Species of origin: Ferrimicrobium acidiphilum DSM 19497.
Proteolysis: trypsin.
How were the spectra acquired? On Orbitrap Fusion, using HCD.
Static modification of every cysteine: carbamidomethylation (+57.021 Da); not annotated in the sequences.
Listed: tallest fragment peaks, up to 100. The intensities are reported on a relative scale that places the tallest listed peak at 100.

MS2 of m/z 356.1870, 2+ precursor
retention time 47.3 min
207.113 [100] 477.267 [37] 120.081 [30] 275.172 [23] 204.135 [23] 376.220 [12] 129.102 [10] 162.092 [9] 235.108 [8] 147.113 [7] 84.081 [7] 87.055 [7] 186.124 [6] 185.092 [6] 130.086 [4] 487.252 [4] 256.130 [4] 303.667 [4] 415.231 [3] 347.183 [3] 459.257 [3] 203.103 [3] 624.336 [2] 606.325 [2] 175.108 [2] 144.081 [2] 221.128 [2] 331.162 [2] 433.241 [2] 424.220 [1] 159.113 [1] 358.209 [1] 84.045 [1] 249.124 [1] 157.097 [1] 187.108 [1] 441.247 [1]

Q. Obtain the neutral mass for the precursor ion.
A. It comes to 710.359 Da, via (m/z − 1.00728) × 2.

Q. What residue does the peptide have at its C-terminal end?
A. Lysine [K].

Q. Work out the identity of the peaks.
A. y1 147.113 | y2 204.135 | y3 275.172 | y4 376.220 | y5 477.267 | y6 624.336 | b2 235.108 | y1-18 129.102 | y1-17 130.086 | y2-18 186.124 | y2-17 187.108 | y4-18 358.209 | y5-18 459.257 | y6-18 606.325 | y6-18^2+ 303.667 | a2 207.113 | prec-18^2+ 347.183 | int. TT-28 175.108 | int. TT-18 185.092 | int. TT 203.103 | int. FT-28 221.128 | int. FT 249.124 | int. TTAG 331.162 | imm. K-17 84.081 | imm. F 120.081

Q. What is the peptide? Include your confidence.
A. SFTTAGK
Posterior probability: 0.99
Could also be: none